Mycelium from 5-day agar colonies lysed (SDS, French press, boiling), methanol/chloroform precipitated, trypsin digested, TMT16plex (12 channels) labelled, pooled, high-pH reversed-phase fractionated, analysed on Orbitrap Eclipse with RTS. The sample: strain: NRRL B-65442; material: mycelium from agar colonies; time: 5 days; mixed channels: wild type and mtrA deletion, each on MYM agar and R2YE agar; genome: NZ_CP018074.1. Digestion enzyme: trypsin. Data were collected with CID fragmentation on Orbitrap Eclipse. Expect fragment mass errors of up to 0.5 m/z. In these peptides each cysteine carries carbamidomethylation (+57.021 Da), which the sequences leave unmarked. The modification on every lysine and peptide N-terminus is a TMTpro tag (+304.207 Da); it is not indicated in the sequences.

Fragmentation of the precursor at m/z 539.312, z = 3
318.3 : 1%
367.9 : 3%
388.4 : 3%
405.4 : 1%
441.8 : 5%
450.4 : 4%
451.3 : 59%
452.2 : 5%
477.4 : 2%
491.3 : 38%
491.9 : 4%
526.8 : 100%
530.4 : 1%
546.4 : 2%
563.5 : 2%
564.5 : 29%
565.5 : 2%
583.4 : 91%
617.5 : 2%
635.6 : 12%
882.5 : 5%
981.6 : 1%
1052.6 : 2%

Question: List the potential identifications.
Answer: {"M[+15.9949]ETAEVALK": 0.99}

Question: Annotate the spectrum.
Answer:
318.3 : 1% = n/a
367.9 : 3% = y4^2+
388.4 : 3% = n/a
405.4 : 1% = n/a
441.8 : 5% = b5^2+
450.4 : 4% = n/a
451.3 : 59% = y1
452.2 : 5% = n/a
477.4 : 2% = n/a
491.3 : 38% = b6^2+
491.9 : 4% = n/a
526.8 : 100% = b7^2+
530.4 : 1% = n/a
546.4 : 2% = n/a
563.5 : 2% = n/a
564.5 : 29% = y2
565.5 : 2% = y2 isotope
583.4 : 91% = n/a
617.5 : 2% = y3-H2O
635.6 : 12% = y3
882.5 : 5% = b5
981.6 : 1% = b6
1052.6 : 2% = b7